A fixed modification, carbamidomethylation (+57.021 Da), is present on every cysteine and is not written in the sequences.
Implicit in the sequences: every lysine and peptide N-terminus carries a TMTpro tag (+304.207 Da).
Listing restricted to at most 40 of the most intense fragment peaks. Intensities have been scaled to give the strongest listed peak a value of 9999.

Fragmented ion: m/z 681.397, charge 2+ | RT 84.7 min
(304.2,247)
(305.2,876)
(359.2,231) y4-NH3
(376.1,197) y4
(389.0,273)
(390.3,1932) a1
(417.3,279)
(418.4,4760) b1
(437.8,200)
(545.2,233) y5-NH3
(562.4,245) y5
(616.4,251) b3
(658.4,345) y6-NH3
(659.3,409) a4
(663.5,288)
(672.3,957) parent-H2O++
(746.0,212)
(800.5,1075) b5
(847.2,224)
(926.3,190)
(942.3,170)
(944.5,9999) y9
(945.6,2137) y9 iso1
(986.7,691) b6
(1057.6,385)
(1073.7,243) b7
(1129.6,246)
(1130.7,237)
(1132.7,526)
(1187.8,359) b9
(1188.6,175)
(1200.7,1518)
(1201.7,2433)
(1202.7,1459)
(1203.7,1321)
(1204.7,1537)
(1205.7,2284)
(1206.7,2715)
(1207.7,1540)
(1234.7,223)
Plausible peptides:
1) LPTALWSGGR, almost certain, 99%
PTMs: only the fixed ones
Chemical formula: C56[13C]7H101N15[15N]2O16
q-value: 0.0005
Species: Mus musculus

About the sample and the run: The sample analysed here came from Mus musculus. The sample: material: liver; mixed channels: liver from 8 mouse strains (129S1/SvImJ, A/J, C57BL/6J, CAST/EiJ, NOD/ShiLtJ, NZO/HlLtJ, PWK/PhJ, WSB/EiJ). The protein sample was treated with trypsin for digestion. Fragmentation by CID; spectra measured on Orbitrap Eclipse. Fragments were measured at unit resolution, so match them within 0.5 m/z.